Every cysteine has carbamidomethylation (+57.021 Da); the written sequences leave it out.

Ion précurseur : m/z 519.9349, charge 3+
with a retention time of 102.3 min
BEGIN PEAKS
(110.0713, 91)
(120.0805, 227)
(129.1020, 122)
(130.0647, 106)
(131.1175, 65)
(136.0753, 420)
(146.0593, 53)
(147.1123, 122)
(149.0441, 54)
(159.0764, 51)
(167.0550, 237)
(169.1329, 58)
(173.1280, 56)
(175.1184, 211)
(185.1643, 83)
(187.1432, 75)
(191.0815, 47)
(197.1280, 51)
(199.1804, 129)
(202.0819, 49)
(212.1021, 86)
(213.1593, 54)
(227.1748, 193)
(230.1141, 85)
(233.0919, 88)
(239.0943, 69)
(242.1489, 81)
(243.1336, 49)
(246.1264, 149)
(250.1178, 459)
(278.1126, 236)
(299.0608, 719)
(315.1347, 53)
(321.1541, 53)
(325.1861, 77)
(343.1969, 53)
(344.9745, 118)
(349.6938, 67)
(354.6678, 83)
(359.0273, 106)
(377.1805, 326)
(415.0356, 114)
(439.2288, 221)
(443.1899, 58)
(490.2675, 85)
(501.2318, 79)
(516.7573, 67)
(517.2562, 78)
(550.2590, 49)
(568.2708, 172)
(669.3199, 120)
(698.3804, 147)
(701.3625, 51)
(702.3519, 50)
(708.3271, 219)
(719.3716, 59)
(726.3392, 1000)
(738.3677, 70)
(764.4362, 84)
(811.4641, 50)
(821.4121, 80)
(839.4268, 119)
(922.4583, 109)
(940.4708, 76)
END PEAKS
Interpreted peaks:
* 726.34 = y6
* 250.12 = a2
* 136.08 = imm(Y)
* 377.18 = b3
* 278.11 = b2
* 439.23 = y3
* 708.33 = y6-18
* 175.12 = y1
* 568.27 = y4
* 669.32 = y5
* 839.43 = y7
* 922.46 = y8-18
* 212.10 = internal QT-18
* 230.11 = internal QT
* 490.27 = b4
* 185.16 = internal VL-28
* 354.67 = y6-18(2+)
* 242.15 = internal LQ
* 821.41 = y7-18
* 325.19 = internal LQT-18
* 940.47 = y8
* 719.37 = b6
* 213.16 = internal VL
* 321.15 = y2-17
* 343.20 = internal LQT
* 159.08 = internal GT
* 701.36 = b6-18
* 550.26 = y4-18
Sequence: NYVLQTLGTETYR (0.99)
Modifications: none | Error: -0.4 ppm | Backbone bonds with an ion: 10 of 12 | Organism: Homo sapiens

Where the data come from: Organism of origin: Homo sapiens. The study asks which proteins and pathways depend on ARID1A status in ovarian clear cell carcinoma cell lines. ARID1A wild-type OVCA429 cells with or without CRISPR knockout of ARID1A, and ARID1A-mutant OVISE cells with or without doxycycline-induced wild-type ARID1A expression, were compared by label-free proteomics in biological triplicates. Recorded for this sample: material: cultured cells; medium: RPMI 1640 with 10% fetal calf serum. The protein sample was treated with trypsin for digestion. Fragmentation: HCD.